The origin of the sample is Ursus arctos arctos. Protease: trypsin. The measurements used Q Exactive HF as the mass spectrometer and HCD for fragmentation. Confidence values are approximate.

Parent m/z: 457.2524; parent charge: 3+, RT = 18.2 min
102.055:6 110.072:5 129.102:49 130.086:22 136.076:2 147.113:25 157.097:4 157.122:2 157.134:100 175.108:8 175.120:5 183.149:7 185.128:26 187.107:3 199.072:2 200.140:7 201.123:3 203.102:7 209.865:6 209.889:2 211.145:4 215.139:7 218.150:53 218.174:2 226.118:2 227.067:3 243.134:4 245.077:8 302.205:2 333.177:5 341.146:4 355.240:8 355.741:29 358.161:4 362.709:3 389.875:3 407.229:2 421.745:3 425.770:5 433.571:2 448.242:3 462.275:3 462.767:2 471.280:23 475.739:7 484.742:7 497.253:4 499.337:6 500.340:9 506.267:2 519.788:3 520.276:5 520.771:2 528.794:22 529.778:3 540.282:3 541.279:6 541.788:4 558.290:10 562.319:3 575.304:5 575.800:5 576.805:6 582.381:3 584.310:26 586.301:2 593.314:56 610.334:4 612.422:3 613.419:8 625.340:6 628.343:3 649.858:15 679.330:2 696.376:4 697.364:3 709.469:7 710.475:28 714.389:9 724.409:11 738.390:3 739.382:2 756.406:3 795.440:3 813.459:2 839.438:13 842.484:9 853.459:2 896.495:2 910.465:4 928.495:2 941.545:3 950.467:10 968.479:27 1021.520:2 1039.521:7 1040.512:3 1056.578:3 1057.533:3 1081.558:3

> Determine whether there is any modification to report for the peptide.
No, there is none to report.

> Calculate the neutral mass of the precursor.
1368.735 Da, from (m/z − 1.00728) × 3.

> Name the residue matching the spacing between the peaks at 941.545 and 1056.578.
The step is 115.033; aspartate (D) has residue mass 115.027 and matches it.

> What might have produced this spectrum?
ALEDVKRPQDAK, high

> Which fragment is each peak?
157.13 = a2 | 593.31 = y10++ | 218.15 = y2 | 129.10 = y1-H2O | 584.31 = y10-H2O++ | 185.13 = b2 | 147.11 = y1 | 471.28 = y8++ | 528.79 = y9++ | 130.09 = y1-NH3 | 649.86 = y11++ | 558.29 = y5 | 842.48 = y7 | 714.39 = y6 | 245.08 = internal ED | 200.14 = y2-H2O | 215.14 = internal LE-CO | 102.06 = immonium E | 576.81 = b10++ | 520.28 = y9-NH3++ | 333.18 = y3 | 341.15 = internal PQD | 358.16 = internal LED | 243.13 = internal LE | 696.38 = y6-H2O | 795.44 = b7-NH3 | 201.12 = y2-NH3 | 519.79 = y9-H2O++ | 421.75 = y7++ | 941.55 = y8 | 227.07 = internal ED-H2O | 1056.58 = y9 | 462.28 = y8-H2O++ | 697.36 = y6-NH3 | 540.28 = y5-H2O | 226.12 = internal PQ | 433.57 = y11+++ | 462.77 = y8-NH3++